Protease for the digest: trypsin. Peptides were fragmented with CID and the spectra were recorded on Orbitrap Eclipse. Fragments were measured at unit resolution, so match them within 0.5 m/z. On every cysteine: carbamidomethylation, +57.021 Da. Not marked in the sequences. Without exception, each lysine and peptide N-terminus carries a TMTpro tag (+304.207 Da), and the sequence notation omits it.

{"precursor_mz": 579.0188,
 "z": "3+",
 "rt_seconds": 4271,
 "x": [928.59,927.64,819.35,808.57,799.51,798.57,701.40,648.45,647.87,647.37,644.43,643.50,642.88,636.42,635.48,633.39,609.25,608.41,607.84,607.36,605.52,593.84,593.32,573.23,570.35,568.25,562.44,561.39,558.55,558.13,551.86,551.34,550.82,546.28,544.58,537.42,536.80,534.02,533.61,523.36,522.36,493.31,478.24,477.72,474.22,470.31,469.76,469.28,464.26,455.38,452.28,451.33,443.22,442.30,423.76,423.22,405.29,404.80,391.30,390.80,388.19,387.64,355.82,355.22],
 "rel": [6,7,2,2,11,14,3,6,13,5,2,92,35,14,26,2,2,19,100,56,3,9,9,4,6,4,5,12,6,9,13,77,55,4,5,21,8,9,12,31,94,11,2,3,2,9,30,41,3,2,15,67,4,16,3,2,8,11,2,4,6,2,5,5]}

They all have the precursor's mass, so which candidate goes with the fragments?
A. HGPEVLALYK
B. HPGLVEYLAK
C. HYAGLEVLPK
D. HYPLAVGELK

The answer is B. The matched b and y ions number 8 for A, 16 for B, 7 for C and 6 for D.

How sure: high, 99%
Assignments:
355.22 → b4 2+
404.80 → b5 2+
442.30 → b1
443.22 → b1 isotope
451.33 → y1
452.28 → y1 isotope
464.26 → y5 2+
469.28 → b6 2+
522.36 → y2
523.36 → y2 isotope
550.82 → b7 2+
561.39 → y7-H2O 2+
570.35 → y7 2+
607.84 → b8 2+
635.48 → y3
636.42 → y3 isotope
642.88 → b9 2+
647.87 → y9 2+
798.57 → y4
808.57 → b5
927.64 → y5